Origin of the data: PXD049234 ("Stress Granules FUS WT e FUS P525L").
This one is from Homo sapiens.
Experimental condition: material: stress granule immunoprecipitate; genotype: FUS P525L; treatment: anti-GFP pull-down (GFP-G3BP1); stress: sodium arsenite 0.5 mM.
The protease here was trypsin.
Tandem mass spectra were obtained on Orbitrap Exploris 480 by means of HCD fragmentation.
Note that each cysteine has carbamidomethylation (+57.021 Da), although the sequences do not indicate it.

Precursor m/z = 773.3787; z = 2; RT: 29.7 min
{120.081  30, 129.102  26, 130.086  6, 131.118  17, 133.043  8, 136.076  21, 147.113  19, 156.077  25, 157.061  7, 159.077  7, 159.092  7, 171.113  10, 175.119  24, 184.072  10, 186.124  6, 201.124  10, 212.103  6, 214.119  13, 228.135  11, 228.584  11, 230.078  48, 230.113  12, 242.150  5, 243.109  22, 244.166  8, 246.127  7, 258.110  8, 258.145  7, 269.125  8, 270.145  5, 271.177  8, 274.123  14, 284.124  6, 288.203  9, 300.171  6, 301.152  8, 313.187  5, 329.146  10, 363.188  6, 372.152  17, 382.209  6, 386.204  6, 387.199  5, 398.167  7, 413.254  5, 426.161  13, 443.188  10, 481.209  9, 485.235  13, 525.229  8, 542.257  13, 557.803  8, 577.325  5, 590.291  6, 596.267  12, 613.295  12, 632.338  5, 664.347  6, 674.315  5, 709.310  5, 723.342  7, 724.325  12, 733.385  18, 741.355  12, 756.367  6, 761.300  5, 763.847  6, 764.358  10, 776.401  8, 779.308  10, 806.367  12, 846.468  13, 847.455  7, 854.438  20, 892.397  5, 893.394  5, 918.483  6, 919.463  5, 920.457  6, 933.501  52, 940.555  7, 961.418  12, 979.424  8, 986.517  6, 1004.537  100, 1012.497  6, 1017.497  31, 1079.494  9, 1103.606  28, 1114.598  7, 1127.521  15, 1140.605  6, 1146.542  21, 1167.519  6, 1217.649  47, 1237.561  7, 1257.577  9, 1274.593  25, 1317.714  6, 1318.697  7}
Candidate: LGTQEYLQQLESH (high)
Mods: none | Mass error: -2.7 ppm | Explained intensity: 23% | Bonds covered: 11 of 12 | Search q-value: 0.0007 | Observed mass: 1544.743 Da | Stretches of unproven order: L1-G2
Labelled peaks: y1 = 156.08; y2 = 243.11; y3 = 372.15; y4 = 485.24; y5 = 613.30; y6 = 741.36; y7 = 854.44; y8 = 1017.50; y9 = 1146.54; y10 = 1274.59; b2 = 171.11; y5-NH3 = 596.27; y6-H2O = 723.34; y6-NH3 = 724.33; y10-NH3 = 1257.58; b4-H2O = 382.21; b6-H2O = 674.32; a3 = 244.17; immonium Y = 136.08